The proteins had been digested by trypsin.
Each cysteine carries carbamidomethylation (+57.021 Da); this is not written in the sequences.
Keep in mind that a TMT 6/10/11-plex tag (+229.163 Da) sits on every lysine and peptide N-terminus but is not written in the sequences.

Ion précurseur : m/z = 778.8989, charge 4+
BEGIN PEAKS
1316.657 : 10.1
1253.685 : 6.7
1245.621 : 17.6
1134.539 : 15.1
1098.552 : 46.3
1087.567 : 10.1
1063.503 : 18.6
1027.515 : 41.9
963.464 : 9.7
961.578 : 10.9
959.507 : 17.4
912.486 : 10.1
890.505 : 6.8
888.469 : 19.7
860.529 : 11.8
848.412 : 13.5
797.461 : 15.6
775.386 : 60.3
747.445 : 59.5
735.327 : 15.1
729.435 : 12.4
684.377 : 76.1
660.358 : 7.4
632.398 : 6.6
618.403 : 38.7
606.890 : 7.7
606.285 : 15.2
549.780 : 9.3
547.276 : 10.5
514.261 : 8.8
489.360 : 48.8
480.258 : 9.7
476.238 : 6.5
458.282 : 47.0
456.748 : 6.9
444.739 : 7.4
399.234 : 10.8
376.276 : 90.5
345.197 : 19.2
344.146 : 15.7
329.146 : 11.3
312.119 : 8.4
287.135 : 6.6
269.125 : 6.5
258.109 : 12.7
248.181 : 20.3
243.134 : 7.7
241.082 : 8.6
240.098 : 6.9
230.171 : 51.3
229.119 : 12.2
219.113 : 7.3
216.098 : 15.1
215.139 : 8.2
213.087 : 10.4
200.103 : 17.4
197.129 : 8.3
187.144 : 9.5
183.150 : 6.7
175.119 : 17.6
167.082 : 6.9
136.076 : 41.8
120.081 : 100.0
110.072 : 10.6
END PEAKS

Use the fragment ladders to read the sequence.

The precursor at m/z 778.8989, charge 4+, has a neutral mass of 3111.566 Da.

The y series goes from the C-terminus, and its starting value is water plus a proton (19.018):
y1 376.276: +357.258 = K(+229.16)
y2 489.360: +113.084 = L/I
y3 618.403: +129.043 = E
y4 747.445: +129.042 = E
y5 860.529: +113.084 = L/I
y6 961.578: +101.049 = T
y8 1253.685: +292.107 = maybe E + Y; order not shown
Subtracting the last y ion from MH+: 1858.89 = unidentified residues

b ions in order from the N-terminus, measured from a proton (1.007):
b1 345.197: +344.190 = D with the terminal +229.16
b2 458.282: +113.085 = L/I
b4 684.377: +226.095 = maybe E + P; order not shown
b5 797.461: +113.084 = L/I
b6 912.486: +115.025 = D
b7 1027.515: +115.029 = D
b8 1098.552: +71.037 = A
b9 1245.621: +147.069 = F
b10 1316.657: +71.036 = A

Given the precursor mass, the b ion at 1316.657 and the y ion at 1253.685 break bonds that are 543.24 apart: unidentified residues

Together the steps give DL<226.095>LDDAFA<543.24><292.107>TLEELK, with each open stretch written as its mass. Each L may be isoleucine.

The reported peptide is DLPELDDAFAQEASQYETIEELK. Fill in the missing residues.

PE weighs 226.095, for the gap of 226.095.
QEASQ weighs 543.229, for the gap of 543.24.
YE weighs 292.106, for the gap of 292.107.
Peptide mass: 3111.554 Da (calculated).

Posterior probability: 0.99
Peaks accounted for:
y1	376.276
y2	489.360
y3	618.403
y4	747.445
y5	860.529
y6	961.578
y8	1253.685
b1	345.197
b2	458.282
b4	684.377
b5	797.461
b6	912.486
b7	1027.515
b8	1098.552
b9	1245.621
b10	1316.657
y4-H2O	729.435
TI-CO internal	187.144
TI-H2O internal	197.129
AQ internal	200.103
TI internal	215.139
SQ internal	216.098
AF internal	219.113
LD internal	229.119
QE-H2O internal	240.098
EL internal	243.134
QE internal	258.109
ASQ-H2O internal	269.125
ASQ internal	287.135
AQE internal	329.146
LDD internal	344.146
immonium F	120.081
immonium Y	136.076
cleaved tag	230.171